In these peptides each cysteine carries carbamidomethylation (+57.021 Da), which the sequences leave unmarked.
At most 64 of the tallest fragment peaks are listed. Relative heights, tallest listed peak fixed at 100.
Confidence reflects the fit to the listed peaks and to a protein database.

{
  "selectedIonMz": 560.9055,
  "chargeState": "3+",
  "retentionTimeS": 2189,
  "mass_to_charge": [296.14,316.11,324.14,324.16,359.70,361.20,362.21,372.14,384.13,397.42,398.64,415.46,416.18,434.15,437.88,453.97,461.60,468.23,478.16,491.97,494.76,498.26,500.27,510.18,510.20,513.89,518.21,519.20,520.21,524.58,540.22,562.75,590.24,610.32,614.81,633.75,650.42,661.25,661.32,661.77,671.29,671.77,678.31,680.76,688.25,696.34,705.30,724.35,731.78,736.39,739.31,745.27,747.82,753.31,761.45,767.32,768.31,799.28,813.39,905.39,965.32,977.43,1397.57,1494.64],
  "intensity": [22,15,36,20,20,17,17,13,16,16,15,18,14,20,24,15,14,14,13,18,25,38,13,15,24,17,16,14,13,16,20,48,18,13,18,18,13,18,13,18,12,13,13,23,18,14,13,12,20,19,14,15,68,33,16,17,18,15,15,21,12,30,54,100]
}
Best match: WPGGCFADEYHWR
Match confidence: 0.99
PTMs: only the fixed ones; Calculated monoisotopic mass: 1679.6939 Da; Mass error: +0.4 ppm; Intensity explained: 29%; Bonds covered: 6 of 12; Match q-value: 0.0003; Protein: non-reducing end alpha-L-arabinofuranosidase (abfA, A0A0H3C6Q9); Taxon: Caulobacter vibrioides; Observed mass: 1679.695 Da; Order not fixed by the main ion series: G3-A7, D8-E9, W12-R13
What each peak is: 1494.64 is y12; 747.82 is y12 2+; 1397.57 is y11; 498.26 is y3; 905.39 is y6; 590.24 is int. PGGCFA; 633.75 is y9-NH3 2+; 661.77 is y10-H2O 2+; 361.20 is y2; 519.20 is int. PGGCF; 739.31 is y12-NH3 2+; 661.32 is y4

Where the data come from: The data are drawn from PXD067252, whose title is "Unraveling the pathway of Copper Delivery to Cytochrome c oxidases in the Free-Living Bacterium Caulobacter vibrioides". This sample is of Caulobacter vibrioides NA1000 origin. Sample details: strain: NA1000; material: whole cells. Protein digestion was performed with trypsin. Instrument = timsTOF Pro.